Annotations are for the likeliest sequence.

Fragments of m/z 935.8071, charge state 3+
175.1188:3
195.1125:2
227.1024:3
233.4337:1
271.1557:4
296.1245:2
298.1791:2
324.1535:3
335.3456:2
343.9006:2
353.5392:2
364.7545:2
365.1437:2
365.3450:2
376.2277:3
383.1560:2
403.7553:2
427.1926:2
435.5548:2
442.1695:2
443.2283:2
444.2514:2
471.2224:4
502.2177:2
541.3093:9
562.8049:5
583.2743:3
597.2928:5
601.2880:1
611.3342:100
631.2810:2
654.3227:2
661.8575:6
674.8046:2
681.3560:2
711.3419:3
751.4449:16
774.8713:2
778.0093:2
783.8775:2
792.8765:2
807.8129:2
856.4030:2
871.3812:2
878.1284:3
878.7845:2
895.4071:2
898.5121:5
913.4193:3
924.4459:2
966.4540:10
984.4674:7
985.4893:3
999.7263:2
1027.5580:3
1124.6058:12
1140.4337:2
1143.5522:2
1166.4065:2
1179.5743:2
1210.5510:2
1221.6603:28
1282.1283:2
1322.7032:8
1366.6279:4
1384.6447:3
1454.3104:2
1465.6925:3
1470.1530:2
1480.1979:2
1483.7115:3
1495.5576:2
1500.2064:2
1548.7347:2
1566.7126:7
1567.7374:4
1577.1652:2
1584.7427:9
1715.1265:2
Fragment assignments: 175.1188 is y1, 444.2514 is y4, 541.3093 is y5, 271.1557 is y5²⁺, 751.4449 is y7, 376.2277 is y7²⁺, 898.5121 is y8, 1027.5580 is y9, 1124.6058 is y10, 562.8049 is y10²⁺, 1221.6603 is y11, 611.3342 is y11²⁺, 1322.7032 is y12, 661.8575 is y12²⁺, 502.2177 is b7, 984.4674 is b13, 1210.5510 is b15, 1384.6447 is b17, 1483.7115 is b18, 1584.7427 is b19, 427.1926 is b6-H2O, 597.2928 is b8-H2O, 654.3227 is b9-H2O, 711.3419 is b10-H2O, 966.4540 is b13-H2O, 1366.6279 is b17-H2O, 1465.6925 is b18-H2O, 1566.7126 is b19-H2O, 195.1125 is int. PP, 227.1024 is int. PE, 324.1535 is int. PPE, 471.2224 is int. PPEF, 681.3560 is int. PPEFPL
Best match: GAGTGTGLGGPGTPESSVTPPEFPLPPATR (fairly confident, 90%)
Modified residues: none; Monoisotopic mass: 2804.3981 Da; Precursor error: +0.5 ppm; Explained intensity: 76%; Bonds covered: 13 of 29; Measured neutral mass: 2804.399 Da

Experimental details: Tandem mass spectra were obtained by HCD. Origin: chemical peptide synthesis.